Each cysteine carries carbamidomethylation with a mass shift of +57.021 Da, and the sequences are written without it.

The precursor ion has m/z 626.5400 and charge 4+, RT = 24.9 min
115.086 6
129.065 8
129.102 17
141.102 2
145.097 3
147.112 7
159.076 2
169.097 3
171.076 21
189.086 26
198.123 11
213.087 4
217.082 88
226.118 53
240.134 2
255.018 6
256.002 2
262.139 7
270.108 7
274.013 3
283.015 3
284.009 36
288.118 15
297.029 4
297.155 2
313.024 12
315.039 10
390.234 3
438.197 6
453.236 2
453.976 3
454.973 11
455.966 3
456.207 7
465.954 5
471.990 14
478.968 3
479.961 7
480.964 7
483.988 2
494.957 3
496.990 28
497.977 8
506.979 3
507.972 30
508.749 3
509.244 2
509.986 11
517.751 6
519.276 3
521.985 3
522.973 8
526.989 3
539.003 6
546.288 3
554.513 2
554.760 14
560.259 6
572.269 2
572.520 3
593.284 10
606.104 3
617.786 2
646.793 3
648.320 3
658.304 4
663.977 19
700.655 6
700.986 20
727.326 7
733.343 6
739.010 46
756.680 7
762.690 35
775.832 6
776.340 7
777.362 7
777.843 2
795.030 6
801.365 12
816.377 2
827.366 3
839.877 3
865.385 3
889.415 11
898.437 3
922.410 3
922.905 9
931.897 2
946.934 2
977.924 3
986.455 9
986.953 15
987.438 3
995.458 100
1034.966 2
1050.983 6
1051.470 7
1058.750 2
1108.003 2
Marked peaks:
147.11  y_1
262.14  y_2
390.23  y_3
519.28  y_4
648.32  y_5
777.36  y_6
453.24  y_7(2+)
517.75  y_8(2+)
646.79  y_10(2+)
775.83  y_12(2+)
839.88  y_13(2+)
560.26  y_13(3+)
889.42  y_14(2+)
593.28  y_14(3+)
946.93  y_15(2+)
995.46  y_16(2+)
663.98  y_16(3+)
1108.00  y_18(2+)
739.01  y_18(3+)
554.51  y_18(4+)
762.69  y_19(3+)
572.27  y_19(4+)
217.08  b_2
288.12  b_3
129.10  y_1-18
508.75  y_8-18(2+)
509.24  y_8-17(2+)
986.46  y_16-18(2+)
986.95  y_16-17(2+)
1050.98  y_17-17(2+)
270.11  b_3-18
189.09  a_2
141.10  internal-AP-28
169.10  internal-AP
198.12  internal-PQ-28
213.09  internal-PD
226.12  internal-PQ
297.16  internal-APQ
438.20  internal-PQPD
554.76  y_18(4+) iso1
572.52  y_19(4+) iso1
776.34  y_12(2+) iso1
First choice: TDAPQPDVKEEEEEKEEEKDK picked at isotope +1
Match probability: 90%
Bond coverage: 16 of 20
Source protein: Calnexin (CANX, P27824)
Protein positions: 517-537
Taxon: Homo sapiens
Observed mass: 2502.131 Da (M+1 peak)

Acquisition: Organism of origin: Homo sapiens. The enzyme used for digestion was trypsin. Fragmentation was done with HCD.